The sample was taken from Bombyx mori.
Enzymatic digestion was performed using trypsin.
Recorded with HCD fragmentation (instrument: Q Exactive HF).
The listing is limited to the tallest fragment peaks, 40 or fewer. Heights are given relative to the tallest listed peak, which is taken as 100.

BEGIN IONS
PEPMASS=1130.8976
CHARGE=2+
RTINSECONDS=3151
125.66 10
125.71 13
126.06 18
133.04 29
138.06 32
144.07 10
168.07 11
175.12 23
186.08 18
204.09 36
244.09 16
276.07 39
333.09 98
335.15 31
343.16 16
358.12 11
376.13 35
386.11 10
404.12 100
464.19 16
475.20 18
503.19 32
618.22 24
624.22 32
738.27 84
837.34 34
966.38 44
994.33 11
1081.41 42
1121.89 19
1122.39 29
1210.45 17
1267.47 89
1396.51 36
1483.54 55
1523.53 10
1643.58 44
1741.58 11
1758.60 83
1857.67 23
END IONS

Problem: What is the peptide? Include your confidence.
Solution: C[Carbamidomethyl]DGAVDC[Carbamidomethyl]SEGEDEVNC[Carbamidomethyl]EC[Carbamidomethyl]R
Confidence: 99%

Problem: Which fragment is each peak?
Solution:
175.12,y1+
335.15,y2+
464.19,y3+
624.22,y4+
738.27,y5+
837.34,y6+
966.38,y7+
1081.41,y8+
1210.45,y9+
1267.47,y10+
1396.51,y11+
1483.54,y12+
1643.58,y13+
1758.60,y14+
1857.67,y15+
276.07,b2+
333.09,b3+
404.12,b4+
503.19,b5+
618.22,b6+
994.33,b9+
1523.53,b14+
1741.58,y14-NH3+
386.11,b4-H2O+
133.04,a1+
376.13,a4+
475.20,a5+
1121.89,precursor-H2O++
1122.39,precursor-NH3++
244.09,internal DGA
343.16,internal EVN

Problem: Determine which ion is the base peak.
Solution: The peak at m/z 404.12 comes from b4+, that is, the first 4 residues (CDGA), charge 1+.

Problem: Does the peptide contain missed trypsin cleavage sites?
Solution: Missed sites: 0.